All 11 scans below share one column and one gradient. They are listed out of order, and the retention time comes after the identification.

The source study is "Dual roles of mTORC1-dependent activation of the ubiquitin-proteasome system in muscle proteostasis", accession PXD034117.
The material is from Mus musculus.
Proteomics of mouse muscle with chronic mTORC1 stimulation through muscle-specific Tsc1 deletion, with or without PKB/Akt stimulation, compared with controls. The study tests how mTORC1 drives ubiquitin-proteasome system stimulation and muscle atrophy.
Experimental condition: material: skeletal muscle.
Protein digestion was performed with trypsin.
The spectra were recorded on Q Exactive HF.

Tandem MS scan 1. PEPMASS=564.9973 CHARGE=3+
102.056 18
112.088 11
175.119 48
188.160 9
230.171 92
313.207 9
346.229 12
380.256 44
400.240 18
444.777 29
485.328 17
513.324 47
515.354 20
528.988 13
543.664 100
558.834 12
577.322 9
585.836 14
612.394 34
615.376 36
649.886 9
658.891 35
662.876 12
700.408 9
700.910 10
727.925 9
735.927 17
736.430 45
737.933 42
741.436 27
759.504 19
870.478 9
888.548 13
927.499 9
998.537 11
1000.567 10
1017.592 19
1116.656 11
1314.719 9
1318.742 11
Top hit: [+229.1629]-M[+15.9949]SLVEEGAVK[+229.1629]R 0.99
Fragment annotation: 543.66 p-64^3, 230.17 tag ion, 175.12 y1, 513.32 b3-64, 380.26 y5^2, 615.38 y9^2, 658.89 y10^2, 612.39 b4-64, 444.78 y6^2, 741.44 b5-64, 515.35 y2-17, 759.50 y5, 1017.59 y7, 102.06 imm E, 400.24 b2-64, 888.55 y6, 558.83 y8^2, 1116.66 y8, 112.09 imm R-17, 998.54 b8-64, 1000.57 y7-17, 577.32 b3, 870.48 b6-64, 649.89 y10-18^2, 927.50 b7-64
RT: 34.7 min

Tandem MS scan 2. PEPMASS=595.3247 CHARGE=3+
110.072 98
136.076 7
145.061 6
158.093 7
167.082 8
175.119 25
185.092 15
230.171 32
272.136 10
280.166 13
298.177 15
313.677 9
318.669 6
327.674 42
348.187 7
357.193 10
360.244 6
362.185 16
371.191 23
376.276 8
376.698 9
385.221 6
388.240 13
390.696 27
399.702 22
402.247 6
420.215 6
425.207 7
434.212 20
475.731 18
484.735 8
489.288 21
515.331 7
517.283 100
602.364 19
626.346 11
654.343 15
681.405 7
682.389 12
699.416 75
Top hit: [+229.1629]-GTEHSGSTVPSILNR 0.99
Fragment annotation: 517.28 b3, 110.07 imm H, 699.42 y6, 327.67 b4^2, 230.17 tag ion, 390.70 b6-18^2, 175.12 y1, 371.19 b5^2, 399.70 b6^2, 489.29 a3, 434.21 b7-18^2, 602.36 y5, 362.19 b5-18^2, 185.09 internal PS, 654.34 b4, 298.18 internal TVP, 280.17 internal TVP-18, 388.24 b2, 682.39 y6-17, 626.35 a4, 272.14 y2-17, 167.08 internal PS-18, 484.74 b8-18^2, 515.33 y4, 681.41 y6-18, 158.09 y1-17, 145.06 internal SG, 385.22 y3-17, 402.25 y3, 318.67 b4-18^2, 360.24 a2
RT: 37.7 min

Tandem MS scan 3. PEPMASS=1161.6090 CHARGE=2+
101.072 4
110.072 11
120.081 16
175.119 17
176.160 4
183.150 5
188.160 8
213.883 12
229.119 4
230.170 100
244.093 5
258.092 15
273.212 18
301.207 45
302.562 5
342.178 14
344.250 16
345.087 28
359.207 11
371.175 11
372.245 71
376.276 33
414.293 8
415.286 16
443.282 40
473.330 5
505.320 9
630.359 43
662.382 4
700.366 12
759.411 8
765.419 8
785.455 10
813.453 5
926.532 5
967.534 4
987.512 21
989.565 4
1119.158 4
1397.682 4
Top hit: [+229.1629]-AAAPC[+57.0215]IIFFDELDSLAPSR 0.99
Fragment annotation: 230.17 tag ion, 372.25 b2, 301.21 b1, 630.36 y6, 443.28 b3, 987.51 y9, 273.21 a1, 175.12 y1, 344.25 a2, 415.29 a3, 120.08 imm F, 258.09 internal PC[+57.0215], 342.18 y3-17, 700.37 b5, 371.18 internal PC[+57.0215]I, 359.21 y3, 785.46 a6, 813.45 b6, 926.53 b7, 229.12 internal LD
RT: 95.5 min

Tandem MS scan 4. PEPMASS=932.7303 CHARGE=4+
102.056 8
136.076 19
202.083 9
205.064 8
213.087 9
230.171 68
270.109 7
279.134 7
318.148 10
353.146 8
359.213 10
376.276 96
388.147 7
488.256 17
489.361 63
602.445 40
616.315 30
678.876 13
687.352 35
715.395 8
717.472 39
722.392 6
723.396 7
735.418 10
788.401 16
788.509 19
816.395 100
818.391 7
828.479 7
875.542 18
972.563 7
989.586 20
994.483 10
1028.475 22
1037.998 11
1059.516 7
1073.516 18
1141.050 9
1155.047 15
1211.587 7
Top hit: [+229.1629]-EEQAEPDGTEEADK[+229.1629]SAYLM[+15.9949]GLNSADLLK[+229.1629] 0.99
Fragment annotation: 816.40 b5, 376.28 y1, 230.17 tag ion, 489.36 y2, 602.45 y3, 717.47 y4, 687.35 b4, 616.32 b3, 1028.48 b7, 989.59 y7, 136.08 imm Y, 788.51 y5, 1073.52 b16^2, 875.54 y6, 488.26 b2, 788.40 a5, 1155.05 b17^2, 1038.00 b15^2, 994.48 b14^2, 318.15 internal LM[+15.9949]G, 359.21 b1, 213.09 internal PD, 202.08 internal NS, 102.06 imm E, 205.06 internal M[+15.9949]G, 270.11 internal PDG, 1211.59 b18^2, 972.56 y7-17, 388.15 internal NSAD
RT: 76.5 min

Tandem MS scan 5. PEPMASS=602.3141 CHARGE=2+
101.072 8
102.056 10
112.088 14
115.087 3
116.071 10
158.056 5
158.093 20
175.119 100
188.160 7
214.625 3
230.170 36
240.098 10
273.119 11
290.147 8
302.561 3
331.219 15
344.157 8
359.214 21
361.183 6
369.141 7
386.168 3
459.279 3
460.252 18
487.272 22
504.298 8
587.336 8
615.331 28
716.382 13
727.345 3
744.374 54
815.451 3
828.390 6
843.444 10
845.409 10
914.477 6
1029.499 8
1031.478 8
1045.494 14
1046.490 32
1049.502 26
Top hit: [+229.1629]-EQQEVADR 0.99
Fragment annotation: 175.12 y1, 744.37 b4, 230.17 tag ion, 615.33 b3, 487.27 b2, 359.21 b1, 158.09 y1-17, 460.25 y4, 331.22 a1, 112.09 imm R-17, 716.38 a4, 273.12 y2-17, 102.06 imm E, 845.41 y7, 843.44 b5, 344.16 y3-17, 587.34 a3, 101.07 imm Q, 1029.50 b7, 290.15 y2, 361.18 y3, 828.39 y7-17, 914.48 b6, 459.28 a2, 727.35 b4-17, 386.17 internal QQE, 815.45 a5
RT: 17.1 min

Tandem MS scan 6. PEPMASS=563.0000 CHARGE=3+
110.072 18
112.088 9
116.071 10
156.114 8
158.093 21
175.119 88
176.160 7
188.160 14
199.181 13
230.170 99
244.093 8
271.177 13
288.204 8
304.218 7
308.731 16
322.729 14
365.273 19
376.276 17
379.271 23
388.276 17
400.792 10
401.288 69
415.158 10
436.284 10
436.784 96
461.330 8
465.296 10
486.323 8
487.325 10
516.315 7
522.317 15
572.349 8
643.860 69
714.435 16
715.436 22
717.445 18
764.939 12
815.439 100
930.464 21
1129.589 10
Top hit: [+229.1629]-GK[+229.1629]LDGNQDLIR 0.90
Fragment annotation: 815.44 y7, 230.17 tag ion, 436.78 b4^2, 175.12 y1, 401.29 y3, 643.86 b8^2, 379.27 b3^2, 930.46 y8, 158.09 y1-17, 522.32 b6^2, 322.73 b2^2, 271.18 y2-17, 465.30 b5^2, 415.16 internal DGNQ, 112.09 imm R-17, 288.20 y2, 244.09 internal QD, 516.32 y4
RT: 37.7 min

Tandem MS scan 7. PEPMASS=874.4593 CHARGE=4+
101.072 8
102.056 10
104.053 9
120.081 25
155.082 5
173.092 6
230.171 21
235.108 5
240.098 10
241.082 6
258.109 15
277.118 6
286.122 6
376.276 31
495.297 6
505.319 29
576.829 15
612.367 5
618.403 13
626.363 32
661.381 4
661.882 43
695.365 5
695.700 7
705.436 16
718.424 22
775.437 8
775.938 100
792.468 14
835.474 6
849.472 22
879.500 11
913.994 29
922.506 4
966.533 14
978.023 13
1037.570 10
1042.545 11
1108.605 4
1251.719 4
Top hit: [+229.1629]-EK[+229.1629]LC[+57.0215]YVALDFEQEMATAASSSSLEK[+229.1629] 0.98
Fragment annotation: 775.94 b9^2, 661.88 b7^2, 626.36 b6^2, 376.28 y1, 505.32 y2, 913.99 b11^2, 120.08 imm F, 849.47 b10^2, 718.42 b8^2, 230.17 tag ion, 705.44 y4, 576.83 b5^2, 258.11 internal EQ, 966.53 y7, 792.47 y5, 978.02 b12^2, 618.40 y3, 1042.55 b13^2, 879.50 y6, 240.10 internal EQ-18, 1037.57 y8, 102.06 imm E, 104.05 imm M, 775.44 y5-17, 101.07 imm Q, 495.30 b4^2, 173.09 internal AT, 277.12 internal FE, 155.08 internal AT-18, 1108.61 y9, 1251.72 b6
RT: 90.6 min

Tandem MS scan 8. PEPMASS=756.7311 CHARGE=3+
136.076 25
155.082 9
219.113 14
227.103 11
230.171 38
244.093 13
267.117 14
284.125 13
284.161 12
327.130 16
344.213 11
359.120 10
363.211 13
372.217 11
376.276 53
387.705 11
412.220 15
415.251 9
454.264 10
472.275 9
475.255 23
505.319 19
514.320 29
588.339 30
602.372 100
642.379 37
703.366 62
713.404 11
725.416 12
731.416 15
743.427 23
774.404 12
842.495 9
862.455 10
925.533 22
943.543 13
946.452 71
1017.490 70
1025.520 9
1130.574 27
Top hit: [+229.1629]-NMIDAGDALIYMEPEK[+229.1629] 0.99
Fragment annotation: 602.37 y3, 946.45 b7, 1017.49 b8, 703.37 b4, 376.28 y1, 230.17 tag ion, 588.34 b3, 1130.57 b9, 136.08 imm Y, 475.26 b2, 505.32 y2, 731.42 y4, 244.09 internal DAG, 774.40 b5, 227.10 internal EP, 713.40 y4-18, 344.21 b1, 359.12 internal DAGD, 862.46 y5, 1025.52 y6
RT: 82.6 min

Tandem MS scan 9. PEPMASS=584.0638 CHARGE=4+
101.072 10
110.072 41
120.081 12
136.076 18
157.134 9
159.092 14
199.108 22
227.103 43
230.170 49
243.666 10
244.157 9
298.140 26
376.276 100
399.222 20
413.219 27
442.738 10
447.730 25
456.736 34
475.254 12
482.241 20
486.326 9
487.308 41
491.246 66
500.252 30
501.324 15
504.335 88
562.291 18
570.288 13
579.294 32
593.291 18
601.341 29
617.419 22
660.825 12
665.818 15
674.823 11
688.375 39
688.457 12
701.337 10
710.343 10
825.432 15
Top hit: [+229.1629]-ELESHSSWYAPEALQK[+229.1629] 0.99
Fragment annotation: 376.28 y1, 504.34 y2, 491.25 b7-18^2, 230.17 tag ion, 227.10 internal PE, 487.31 y2-17, 110.07 imm H, 688.38 b4, 456.74 b6^2, 500.25 b7^2, 601.34 b3, 413.22 b5^2, 298.14 internal APE, 447.73 b6-18^2, 199.11 internal PE-28, 617.42 y3, 593.29 b8^2, 136.08 imm Y, 825.43 b5, 665.82 b9-18^2, 159.09 imm W, 688.46 y4, 674.82 b9^2, 101.07 imm Q, 710.34 b10^2, 701.34 b10-18^2, 244.16 y2-17^2, 486.33 y2-18
RT: 55.6 min

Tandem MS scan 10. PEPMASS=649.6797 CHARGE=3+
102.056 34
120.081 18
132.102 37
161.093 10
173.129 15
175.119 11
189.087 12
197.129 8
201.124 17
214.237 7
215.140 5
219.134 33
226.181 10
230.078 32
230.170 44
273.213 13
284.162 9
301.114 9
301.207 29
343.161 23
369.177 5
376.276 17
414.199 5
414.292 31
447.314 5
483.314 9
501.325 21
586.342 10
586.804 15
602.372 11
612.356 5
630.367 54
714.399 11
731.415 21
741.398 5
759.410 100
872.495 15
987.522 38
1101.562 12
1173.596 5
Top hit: [+229.1629]-AISEELDNALNDITSL 0.99
Fragment annotation: 759.41 b5, 630.37 b4, 230.17 tag ion, 987.52 b7, 132.10 y1, 102.06 imm E, 219.13 y2, 230.08 internal DN, 414.29 b2, 301.21 b1, 343.16 internal LDN, 731.42 a5, 501.33 b3, 201.12 y2-18, 872.50 b6, 273.21 a1, 189.09 internal TS, 1101.56 b8, 602.37 a4, 161.09 internal TS-28, 301.11 internal DNA, 483.31 b3-18, 197.13 internal IT-18, 741.40 b5-18, 414.20 internal LDNA, 215.14 internal IT, 612.36 b4-18
RT: 95.8 min

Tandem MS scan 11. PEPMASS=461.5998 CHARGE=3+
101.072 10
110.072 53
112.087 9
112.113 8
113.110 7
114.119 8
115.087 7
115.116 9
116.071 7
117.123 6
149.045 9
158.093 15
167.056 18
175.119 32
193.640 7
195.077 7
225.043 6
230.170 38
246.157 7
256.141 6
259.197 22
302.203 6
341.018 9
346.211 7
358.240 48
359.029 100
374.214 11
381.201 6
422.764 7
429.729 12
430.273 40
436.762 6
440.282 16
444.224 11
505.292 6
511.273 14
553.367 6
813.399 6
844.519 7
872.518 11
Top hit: [+229.1629]-RALSSQHQAR 0.99
Fragment annotation: 110.07 imm H, 230.17 tag ion, 175.12 y1, 440.28 b2-17, 158.09 y1-17, 511.27 y4, 872.52 b6, 374.21 y3, 101.07 imm Q, 112.09 imm R-17, 193.64 b1^2, 246.16 y2, 844.52 a6, 256.14 y4^2, 553.37 b3-17, 505.29 b7^2, 436.76 b6^2, 813.40 y7
RT: 15.6 min